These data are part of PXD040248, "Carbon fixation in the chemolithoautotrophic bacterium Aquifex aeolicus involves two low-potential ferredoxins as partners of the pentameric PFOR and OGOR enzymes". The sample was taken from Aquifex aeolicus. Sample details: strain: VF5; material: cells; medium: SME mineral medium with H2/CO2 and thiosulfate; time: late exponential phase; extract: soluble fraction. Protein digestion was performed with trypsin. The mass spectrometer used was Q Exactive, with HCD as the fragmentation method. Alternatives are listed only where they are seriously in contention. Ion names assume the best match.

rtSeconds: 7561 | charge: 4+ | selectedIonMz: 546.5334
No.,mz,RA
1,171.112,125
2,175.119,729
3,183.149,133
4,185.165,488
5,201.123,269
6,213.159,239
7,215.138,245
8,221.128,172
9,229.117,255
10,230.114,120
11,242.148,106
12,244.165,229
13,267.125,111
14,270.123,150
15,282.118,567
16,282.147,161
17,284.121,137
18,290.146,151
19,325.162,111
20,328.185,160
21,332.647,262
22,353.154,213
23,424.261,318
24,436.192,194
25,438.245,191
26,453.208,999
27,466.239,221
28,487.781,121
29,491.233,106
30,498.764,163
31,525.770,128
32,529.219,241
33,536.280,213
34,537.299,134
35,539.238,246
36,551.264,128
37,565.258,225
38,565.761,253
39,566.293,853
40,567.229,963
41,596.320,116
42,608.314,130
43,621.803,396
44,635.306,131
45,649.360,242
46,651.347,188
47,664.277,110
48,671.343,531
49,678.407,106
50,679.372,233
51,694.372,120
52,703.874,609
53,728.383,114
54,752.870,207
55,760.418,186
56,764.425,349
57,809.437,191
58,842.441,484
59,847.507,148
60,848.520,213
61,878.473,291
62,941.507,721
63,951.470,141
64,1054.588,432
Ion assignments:
mz,ion
171.112,int. LG
175.119,y1
185.165,int. IV-28
213.159,int. IV
242.148,int. LGA
282.118,b3
284.121,b6^2
290.146,y2
332.647,b7^2
353.154,int. GASH
436.192,b5
453.208,y3
539.238,a6
565.258,b12^2
565.761,b12^2 M+1
566.293,y4
567.229,b6
596.320,y9^2
621.803,b13^2
664.277,b7
671.343,b14^2
679.372,y5
703.874,y12^2
752.870,b15^2
760.418,y13^2
842.441,y6
941.507,y7
1054.588,y8
Potential peptides:
1. SGHPGMPLGASHIVYLLYDR (99%)
Modifications: none
Chemical formula: C99H151N27O27S
Calculated mass: 2182.0993 Da
Share of listed intensity explained: 63%
Backbone bonds with an ion: 14 of 19
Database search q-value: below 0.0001
From protein: Transketolase (tkt, O67642)
Location: 54-73
Organism: Aquifex aeolicus
Order not fixed by the main ion series: S1-H3, P4-G5, G9-S11